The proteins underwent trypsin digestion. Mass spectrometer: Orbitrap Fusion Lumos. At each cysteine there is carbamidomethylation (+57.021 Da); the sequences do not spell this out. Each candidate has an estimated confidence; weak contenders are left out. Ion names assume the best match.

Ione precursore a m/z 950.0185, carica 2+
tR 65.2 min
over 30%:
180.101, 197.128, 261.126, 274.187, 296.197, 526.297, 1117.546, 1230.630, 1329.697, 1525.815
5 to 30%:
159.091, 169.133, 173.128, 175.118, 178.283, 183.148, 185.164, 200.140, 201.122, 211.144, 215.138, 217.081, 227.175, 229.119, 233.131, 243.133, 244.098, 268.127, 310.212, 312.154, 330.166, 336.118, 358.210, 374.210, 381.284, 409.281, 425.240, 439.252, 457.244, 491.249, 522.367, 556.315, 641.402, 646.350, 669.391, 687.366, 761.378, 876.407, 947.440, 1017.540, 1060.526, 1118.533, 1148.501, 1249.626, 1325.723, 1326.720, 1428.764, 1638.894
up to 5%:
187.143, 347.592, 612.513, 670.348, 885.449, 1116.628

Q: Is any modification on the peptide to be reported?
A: Yes, list oxidation on M2 and deamidation on N16.

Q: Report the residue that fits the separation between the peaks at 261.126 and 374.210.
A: It works out to 113.084, which fits leucine or isoleucine (L/I) (residue mass 113.084).

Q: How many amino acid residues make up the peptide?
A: The peptide is 18 residues long.

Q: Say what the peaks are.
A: y1 = 175.12, int(LP-28) = 183.15, b2-64 = 197.13, int(LP) = 211.14, a2 = 233.13, b2 = 261.13, y2 = 274.19, int(PVV) = 296.20, b3-64 = 310.21, b3 = 374.21, int(LPVV) = 409.28, int(M[Oxidation]LPV) = 457.24, y6 = 646.35, y7 = 761.38, y8 = 876.41, y9 = 947.44, y10 = 1060.53, y11 = 1117.55, y12 = 1230.63, y13 = 1329.70, y14 = 1428.76, y15 = 1525.82, y16 = 1638.89

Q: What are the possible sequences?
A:
#1 LM[Oxidation]LPVVIGLADDSVAN[Deamidated]VR (0.99)

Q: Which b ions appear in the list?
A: b2 and b3.

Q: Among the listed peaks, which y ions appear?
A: y1, y2, y6, y7, y8, y9, y10, y11, y12, y13, y14, y15 and y16.